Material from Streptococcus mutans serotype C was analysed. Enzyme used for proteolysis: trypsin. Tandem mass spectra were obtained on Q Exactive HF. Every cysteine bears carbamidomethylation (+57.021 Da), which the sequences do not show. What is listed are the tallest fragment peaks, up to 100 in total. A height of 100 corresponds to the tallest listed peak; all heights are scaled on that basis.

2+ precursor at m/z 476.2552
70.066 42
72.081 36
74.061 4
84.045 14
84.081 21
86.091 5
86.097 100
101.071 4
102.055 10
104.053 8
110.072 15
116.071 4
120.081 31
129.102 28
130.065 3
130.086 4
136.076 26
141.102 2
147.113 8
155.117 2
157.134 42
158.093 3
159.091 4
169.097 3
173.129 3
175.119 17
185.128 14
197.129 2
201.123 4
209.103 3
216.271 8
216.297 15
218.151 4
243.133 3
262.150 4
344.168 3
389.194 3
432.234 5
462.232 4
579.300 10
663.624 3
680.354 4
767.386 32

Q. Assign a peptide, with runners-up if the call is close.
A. ALSTFAWR - 0.99

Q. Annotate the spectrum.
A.
imm T	74.061
imm L/I	86.097
imm F	120.081
a2	157.134
y1-NH3	158.093
imm W	159.091
internal-LS-CO	173.129
y1	175.119
b2	185.128
internal-LS	201.123
y2-NH3	344.168
y3	432.234
y4	579.300
y5	680.354
y6	767.386